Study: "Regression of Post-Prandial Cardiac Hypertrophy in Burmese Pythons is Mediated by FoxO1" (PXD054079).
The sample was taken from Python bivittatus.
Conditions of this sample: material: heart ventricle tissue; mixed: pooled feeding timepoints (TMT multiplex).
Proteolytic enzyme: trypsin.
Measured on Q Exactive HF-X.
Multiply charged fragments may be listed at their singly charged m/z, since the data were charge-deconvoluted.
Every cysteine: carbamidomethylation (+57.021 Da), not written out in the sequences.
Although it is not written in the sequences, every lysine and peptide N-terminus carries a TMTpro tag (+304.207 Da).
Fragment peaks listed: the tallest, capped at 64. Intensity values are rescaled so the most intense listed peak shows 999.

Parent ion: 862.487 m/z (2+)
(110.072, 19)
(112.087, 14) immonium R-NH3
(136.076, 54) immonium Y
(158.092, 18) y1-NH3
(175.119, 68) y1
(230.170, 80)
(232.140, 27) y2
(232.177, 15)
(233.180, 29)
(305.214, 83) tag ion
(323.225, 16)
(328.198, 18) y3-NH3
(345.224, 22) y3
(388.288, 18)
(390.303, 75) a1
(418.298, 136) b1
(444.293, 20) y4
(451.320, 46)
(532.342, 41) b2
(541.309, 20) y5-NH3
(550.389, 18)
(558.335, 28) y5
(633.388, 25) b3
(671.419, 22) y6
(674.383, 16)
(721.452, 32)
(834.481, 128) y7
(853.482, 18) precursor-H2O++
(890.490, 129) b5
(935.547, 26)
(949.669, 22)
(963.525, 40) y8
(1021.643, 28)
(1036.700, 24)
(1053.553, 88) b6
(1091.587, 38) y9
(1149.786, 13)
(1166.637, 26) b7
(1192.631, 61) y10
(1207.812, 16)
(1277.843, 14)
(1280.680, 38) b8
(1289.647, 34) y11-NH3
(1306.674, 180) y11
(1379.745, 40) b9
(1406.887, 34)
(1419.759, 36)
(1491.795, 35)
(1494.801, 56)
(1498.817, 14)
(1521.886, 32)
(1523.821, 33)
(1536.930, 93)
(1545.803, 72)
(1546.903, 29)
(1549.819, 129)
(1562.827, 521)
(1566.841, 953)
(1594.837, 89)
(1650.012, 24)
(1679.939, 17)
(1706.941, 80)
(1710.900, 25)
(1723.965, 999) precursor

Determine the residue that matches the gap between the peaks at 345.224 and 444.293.
They sit 99.069 apart, and that matches valine (V) (residue mass 99.068).

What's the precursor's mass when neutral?
From (m/z − 1.00728) × 2 we get 1722.959 Da.

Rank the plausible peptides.
1) INTQEYLNVLGR	very strong, 99%

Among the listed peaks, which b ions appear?
b1, b2, b3, b5, b6, b7, b8 and b9.

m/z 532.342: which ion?
Peak at m/z 532.342, assigned b2: the first 2 residues (IN), charge 1+.

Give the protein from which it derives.
LOW QUALITY PROTEIN: voltage-dependent calcium channel subunit alpha-2/delta-2 (CACNA2D2, A0A9F5MX28), residues 324 to 335.

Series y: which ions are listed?
y1, y2, y3, y4, y5, y6, y7, y8, y9, y10 and y11.